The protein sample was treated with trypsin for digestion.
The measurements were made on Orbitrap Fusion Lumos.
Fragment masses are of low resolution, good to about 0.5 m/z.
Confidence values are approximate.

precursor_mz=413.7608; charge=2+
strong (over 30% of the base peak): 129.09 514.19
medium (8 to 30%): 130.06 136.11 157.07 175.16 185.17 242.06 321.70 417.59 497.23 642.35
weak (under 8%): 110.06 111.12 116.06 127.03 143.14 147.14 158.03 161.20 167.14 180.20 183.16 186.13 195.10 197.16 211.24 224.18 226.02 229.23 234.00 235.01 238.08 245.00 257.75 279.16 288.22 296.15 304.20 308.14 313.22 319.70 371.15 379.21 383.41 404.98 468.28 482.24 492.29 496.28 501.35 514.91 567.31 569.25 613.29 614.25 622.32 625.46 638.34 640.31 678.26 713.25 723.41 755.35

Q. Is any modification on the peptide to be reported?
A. No modifications to list.

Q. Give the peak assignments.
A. 157.07 -> a2 or y1-H2O; 167.14 -> b2-H2O; 175.16 -> y1; 185.17 -> b2; 296.15 -> b3-NH3; 304.20 -> y2; 313.22 -> b3; 321.70 -> y5^2; 496.28 -> y4-H2O; 497.23 -> y4-NH3; 514.19 -> y4; 642.35 -> y5

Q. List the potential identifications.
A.
1) ALKPIER	near certain, 99%

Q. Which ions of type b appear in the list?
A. b2 and b3.

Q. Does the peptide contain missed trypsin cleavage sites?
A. It has none.

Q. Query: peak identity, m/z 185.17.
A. m/z 185.17 represents b2, namely the first 2 residues (AL), charge 1+.